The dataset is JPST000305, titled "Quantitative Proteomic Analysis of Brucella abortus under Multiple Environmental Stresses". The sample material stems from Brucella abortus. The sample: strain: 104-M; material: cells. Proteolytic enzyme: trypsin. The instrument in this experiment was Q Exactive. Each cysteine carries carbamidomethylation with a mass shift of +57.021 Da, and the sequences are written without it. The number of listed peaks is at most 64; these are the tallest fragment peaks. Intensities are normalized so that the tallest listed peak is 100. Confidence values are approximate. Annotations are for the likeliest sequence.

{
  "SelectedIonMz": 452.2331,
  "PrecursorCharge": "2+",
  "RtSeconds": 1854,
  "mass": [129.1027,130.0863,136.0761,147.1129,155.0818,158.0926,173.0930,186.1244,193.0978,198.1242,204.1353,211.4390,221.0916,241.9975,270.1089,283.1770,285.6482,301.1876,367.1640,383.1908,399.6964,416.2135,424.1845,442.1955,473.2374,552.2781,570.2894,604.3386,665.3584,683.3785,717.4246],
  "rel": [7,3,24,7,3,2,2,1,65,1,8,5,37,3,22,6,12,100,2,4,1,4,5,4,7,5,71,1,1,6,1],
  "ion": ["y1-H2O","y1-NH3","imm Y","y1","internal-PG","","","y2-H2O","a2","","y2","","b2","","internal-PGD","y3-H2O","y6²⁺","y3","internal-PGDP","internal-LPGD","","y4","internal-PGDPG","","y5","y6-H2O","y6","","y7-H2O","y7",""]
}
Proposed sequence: GYLPGDPGK [0.99]
Mods: none
Molecular formula: C41H62N10O13